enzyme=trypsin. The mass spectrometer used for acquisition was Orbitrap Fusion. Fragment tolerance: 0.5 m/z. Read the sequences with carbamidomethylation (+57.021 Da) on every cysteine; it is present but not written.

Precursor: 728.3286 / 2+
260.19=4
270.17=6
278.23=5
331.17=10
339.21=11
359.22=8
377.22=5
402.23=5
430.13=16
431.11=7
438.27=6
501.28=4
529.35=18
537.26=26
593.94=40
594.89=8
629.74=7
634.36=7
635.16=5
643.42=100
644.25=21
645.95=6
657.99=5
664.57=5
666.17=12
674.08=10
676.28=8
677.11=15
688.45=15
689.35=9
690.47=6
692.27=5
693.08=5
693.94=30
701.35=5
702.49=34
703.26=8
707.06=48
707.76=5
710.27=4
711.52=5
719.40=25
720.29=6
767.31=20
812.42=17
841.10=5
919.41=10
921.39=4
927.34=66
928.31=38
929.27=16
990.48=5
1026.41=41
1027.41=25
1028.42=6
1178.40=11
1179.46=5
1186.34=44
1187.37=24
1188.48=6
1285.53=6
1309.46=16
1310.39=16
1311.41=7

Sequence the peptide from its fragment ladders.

The precursor's neutral mass is 1454.643 Da, given m/z 728.3286 and charge 2+.

Take water plus a proton (19.018) as the start and read the y series from the C-terminus:
y2 278.23: +259.21 = a gap consistent with C(+57.02) + V, or K/Q + M
y3 377.22: +98.99 = V
y4 537.26: +160.04 = C(+57.02)
y5 666.17: +128.91 = E
y6 767.31: +101.14 = T
y7 927.34: +160.03 = C(+57.02)
y8 1026.41: +99.07 = V
y9 1186.34: +159.93 = C(+57.02)
y10 1285.53: +99.19 = V
The whole peptide (MH+) lies 170.12 above the last y ion, matching a gap consistent with A + V, or G + L/I

From a start of one proton (1.007), the b ions read from the N-terminal end:
b? 270.17: +269.16 = a gap consistent with L/I + R
b? 430.13: +159.96 = C(+57.02)
b? 529.35: +99.22 = V
b? 919.41: +390.06 = a gap of unknown composition
b? 1178.40: +258.99 = a gap consistent with C(+57.02) + V, or K/Q + M
b? 1309.46: +131.06 = M
Last b ion to MH+ minus water: 128.18 = K/Q

That gives [170.12]VCVCTECVM(K/Q); these steps do not settle the rest.

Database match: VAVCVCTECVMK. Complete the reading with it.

VA weighs 170.106, for the gap of 170.12.
The peptide's calculated mass is 1454.639 Da.

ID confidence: 0.99
Annotated peaks:
278.23 → y2
377.22 → y3
537.26 → y4
666.17 → y5
767.31 → y6
927.34 → y7
1026.41 → y8
1186.34 → y9
593.94 → y9++
1285.53 → y10
643.42 → y10++
270.17 → b3
430.13 → b4
529.35 → b5
919.41 → b8
1178.40 → b10
1309.46 → b11
260.19 → y2-H2O
359.22 → y3-H2O
402.23 → a4
501.28 → a5
719.40 → precursor-H2O++
928.31 → y7 isotope
1027.41 → y8 isotope
1179.46 → b10 isotope
1187.37 → y9 isotope
1310.39 → b11 isotope